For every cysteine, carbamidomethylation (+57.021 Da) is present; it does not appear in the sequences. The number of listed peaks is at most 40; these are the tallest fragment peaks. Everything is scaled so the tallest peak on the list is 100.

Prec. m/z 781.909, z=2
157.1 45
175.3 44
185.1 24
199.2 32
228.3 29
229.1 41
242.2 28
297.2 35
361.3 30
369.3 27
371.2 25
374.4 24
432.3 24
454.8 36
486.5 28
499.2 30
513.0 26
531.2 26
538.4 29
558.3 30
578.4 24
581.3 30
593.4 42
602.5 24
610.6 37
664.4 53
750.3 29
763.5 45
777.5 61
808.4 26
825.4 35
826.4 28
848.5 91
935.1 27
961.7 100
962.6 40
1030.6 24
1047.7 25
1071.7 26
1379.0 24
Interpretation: ALGM[Oxidation]NVIALASTEEK, 99%
Modified residues: oxidation on M4 | Molecular formula: C66H115N17O24S | Calculated monoisotopic mass: 1561.8022 Da | Explained intensity: 42% | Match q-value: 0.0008 | Organism: Deinococcus radiodurans | Observed mass: 1561.803 Da | Stretches of unproven order: A1-L2, M4-N5, S11-K15
Labelled peaks:
157.1 45 a2
175.3 44 ?
185.1 24 b2
199.2 32 ?
228.3 29 ?
229.1 41 ?
242.2 28 b3
297.2 35 ?
361.3 30 a4
369.3 27 ?
371.2 25 b4-H2O
374.4 24 ?
432.3 24 ?
454.8 36 ?
486.5 28 ?
499.2 30 ?
513.0 26 ?
531.2 26 y10^2+
538.4 29 ?
558.3 30 ?
578.4 24 ?
581.3 30 ?
593.4 42 y5
602.5 24 b6
610.6 37 ?
664.4 53 y6
750.3 29 ?
763.5 45 ?
777.5 61 y7
808.4 26 ?
825.4 35 ?
826.4 28 ?
848.5 91 y8
935.1 27 ?
961.7 100 y9
962.6 40 y9 isotope
1030.6 24 ?
1047.7 25 ?
1071.7 26 ?
1379.0 24 ?

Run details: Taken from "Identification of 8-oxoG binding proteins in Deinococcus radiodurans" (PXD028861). Organism of origin: Deinococcus radiodurans R1 = ATCC 13939 = DSM 20539. Sample details: strain: R1 (ATCC 13939); material: whole-cell lysate; genotype: wild type; treatment: 8-oxoG-modified RNA bait; medium: TGY; time: harvested at OD600 0.8; extract: RNA affinity pull-down eluate. The sample was digested using trypsin. Peptides were fragmented with HCD. MS2 resolution: low (0.5 m/z tolerance).